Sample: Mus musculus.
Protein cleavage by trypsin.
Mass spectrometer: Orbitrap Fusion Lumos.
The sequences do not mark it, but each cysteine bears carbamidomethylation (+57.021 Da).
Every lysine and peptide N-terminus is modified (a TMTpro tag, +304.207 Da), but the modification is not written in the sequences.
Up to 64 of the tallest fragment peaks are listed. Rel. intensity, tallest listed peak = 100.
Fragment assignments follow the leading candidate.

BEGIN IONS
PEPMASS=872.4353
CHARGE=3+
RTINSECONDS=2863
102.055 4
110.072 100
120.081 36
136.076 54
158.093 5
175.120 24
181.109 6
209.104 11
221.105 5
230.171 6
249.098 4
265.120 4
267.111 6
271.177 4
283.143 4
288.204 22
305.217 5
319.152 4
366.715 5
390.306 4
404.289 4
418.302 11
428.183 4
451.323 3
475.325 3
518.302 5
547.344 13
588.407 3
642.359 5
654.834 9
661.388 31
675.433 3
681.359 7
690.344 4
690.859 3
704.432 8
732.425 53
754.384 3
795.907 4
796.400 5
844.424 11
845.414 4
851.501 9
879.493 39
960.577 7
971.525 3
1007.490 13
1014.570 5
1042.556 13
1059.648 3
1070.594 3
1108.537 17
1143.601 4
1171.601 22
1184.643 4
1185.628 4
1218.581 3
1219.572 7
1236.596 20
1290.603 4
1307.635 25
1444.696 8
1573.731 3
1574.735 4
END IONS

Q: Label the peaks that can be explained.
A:
* 110.072 = imm H
* 136.076 = imm Y
* 732.425 = b(4)
* 879.493 = b(5)
* 120.081 = imm F
* 661.388 = b(3)
* 1307.635 = y(10)
* 175.120 = y(1)
* 1171.601 = b(7)
* 288.204 = y(2)
* 1236.596 = y(9)
* 1108.537 = y(8)
* 1042.556 = b(6)
* 547.344 = b(2)
* 1007.490 = y(7)
* 209.104 = int. HA
* 844.424 = y(6)
* 418.302 = b(1)
* 654.834 = b(8)^2
* 851.501 = a(5)
* 1444.696 = y(11)
* 704.432 = a(4)
* 1219.572 = y(9)-NH3
* 681.359 = y(5)
* 267.111 = int. EH
* 181.109 = int. HA-CO
* 158.093 = y(1)-NH3
* 305.217 = cleaved tag
* 796.400 = b(11)-NH3^2
* 1574.735 = y(12) 13C
* 795.907 = b(11)-H2O^2
* 271.177 = y(2)-NH3
* 1143.601 = a(7)
* 102.055 = imm E
* 1290.603 = y(10)-NH3
* 390.306 = a(1)
* 428.183 = int. TYY
* 265.120 = int. TY
* 249.098 = int. EH-H2O
* 1573.731 = y(12)
* 1218.581 = y(9)-H2O
* 754.384 = b(10)^2

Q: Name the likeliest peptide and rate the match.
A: {"LENAFYEHAQTYYYTEIR": "firm"}
Probable co-eluting peptide: VALSGLDVYAHNVETVPELQR, charge 3, m/z 872.15; its peaks: b(2) 475.325, b(3) 588.407, y(5) 642.359, b(7) 960.577, y(8) 971.525, b(8) 1059.648, y(9) 1070.594